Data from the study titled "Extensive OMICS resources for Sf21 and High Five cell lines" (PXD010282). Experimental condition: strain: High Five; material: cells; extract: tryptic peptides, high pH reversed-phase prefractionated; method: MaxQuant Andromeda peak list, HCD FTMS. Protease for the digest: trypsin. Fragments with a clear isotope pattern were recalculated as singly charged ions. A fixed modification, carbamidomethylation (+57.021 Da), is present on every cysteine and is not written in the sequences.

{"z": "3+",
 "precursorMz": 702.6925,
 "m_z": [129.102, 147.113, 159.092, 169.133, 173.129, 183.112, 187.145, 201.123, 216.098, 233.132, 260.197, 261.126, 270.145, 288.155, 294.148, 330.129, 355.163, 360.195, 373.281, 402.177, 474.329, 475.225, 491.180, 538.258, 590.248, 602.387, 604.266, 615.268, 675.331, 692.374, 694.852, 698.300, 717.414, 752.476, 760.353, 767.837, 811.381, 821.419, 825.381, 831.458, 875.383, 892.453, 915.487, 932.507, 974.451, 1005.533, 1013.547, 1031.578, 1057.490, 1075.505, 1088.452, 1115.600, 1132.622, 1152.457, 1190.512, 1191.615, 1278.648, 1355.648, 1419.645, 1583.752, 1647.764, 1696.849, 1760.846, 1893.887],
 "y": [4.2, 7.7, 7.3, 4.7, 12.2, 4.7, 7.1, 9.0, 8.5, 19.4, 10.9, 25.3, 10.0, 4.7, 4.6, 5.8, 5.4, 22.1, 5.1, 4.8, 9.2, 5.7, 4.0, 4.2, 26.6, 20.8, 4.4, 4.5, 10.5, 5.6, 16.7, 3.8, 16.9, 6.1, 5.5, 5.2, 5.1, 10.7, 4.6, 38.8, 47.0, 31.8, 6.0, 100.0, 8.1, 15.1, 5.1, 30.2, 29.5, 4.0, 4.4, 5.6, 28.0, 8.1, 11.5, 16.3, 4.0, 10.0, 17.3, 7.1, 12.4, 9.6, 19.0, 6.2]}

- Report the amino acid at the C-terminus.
  That is lysine (K).

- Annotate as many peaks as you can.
  147.113,y1
260.197,y2
373.281,y3
187.145,y3^2
474.329,y4
602.387,y6
717.414,y7
831.458,y8
932.507,y9
1031.578,y10
1132.622,y11
261.126,b2
360.195,b3
475.225,b4
590.248,b5
760.353,b7
875.383,b8
974.451,b9
1075.505,b10
129.102,y1-18
915.487,y9-17
1115.600,y11-17
811.381,b8-64
1057.490,b10-18
233.132,a2
173.129,int VT-28
183.112,int VT-18
201.123,int VT
216.098,int TN
330.129,int VDD

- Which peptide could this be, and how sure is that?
  M(+15.99)LVDDIGDVTVTNDGATILK (near certain, 99%)

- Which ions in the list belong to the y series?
  y1, y2, y3, y4, y6, y7, y8, y9, y10 and y11.

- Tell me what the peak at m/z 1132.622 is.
  Peak at m/z 1132.622, assigned y11: the last 11 residues (TVTNDGATILK), charge 1+.